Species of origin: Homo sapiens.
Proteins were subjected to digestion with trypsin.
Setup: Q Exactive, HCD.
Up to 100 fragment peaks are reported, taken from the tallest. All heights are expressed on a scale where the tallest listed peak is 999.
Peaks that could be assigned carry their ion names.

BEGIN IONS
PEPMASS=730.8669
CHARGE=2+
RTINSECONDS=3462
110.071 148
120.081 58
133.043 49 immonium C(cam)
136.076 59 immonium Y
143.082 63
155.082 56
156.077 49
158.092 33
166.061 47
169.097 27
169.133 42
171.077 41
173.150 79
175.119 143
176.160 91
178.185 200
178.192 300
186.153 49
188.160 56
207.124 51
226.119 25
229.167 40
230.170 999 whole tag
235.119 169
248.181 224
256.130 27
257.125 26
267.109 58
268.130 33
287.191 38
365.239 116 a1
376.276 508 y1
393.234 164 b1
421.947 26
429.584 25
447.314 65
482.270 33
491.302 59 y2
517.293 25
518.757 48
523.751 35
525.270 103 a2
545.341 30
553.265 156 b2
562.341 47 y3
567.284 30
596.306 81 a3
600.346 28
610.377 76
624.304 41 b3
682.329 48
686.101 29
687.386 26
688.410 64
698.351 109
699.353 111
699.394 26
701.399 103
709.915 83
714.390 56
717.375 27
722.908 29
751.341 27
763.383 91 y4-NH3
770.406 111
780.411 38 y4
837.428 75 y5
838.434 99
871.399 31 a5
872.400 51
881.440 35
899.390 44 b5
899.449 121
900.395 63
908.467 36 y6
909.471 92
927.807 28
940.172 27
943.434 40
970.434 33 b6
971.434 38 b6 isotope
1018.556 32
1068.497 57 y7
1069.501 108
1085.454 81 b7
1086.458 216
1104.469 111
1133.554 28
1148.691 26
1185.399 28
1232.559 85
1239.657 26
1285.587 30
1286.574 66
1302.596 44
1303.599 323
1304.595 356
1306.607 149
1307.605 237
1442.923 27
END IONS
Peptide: [TMT6plex]-YC[Carbamidomethyl]AGW[Dioxidation]ADK[TMT6plex]
Chance of being right: 90%
Other contenders: -
Modifications: a TMT 6/10/11-plex tag on the N-terminus, carbamidomethylation on C2, dioxidation on W5 and a TMT 6/10/11-plex tag on K8
Share of listed intensity explained: 33%
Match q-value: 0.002
Source protein: Aldehyde dehydrogenase 1A1 (ALDH1A1, P00352)
Position in protein: 132-139
Species: Homo sapiens
Neutral mass: 1459.719 Da
Order taken from the database: none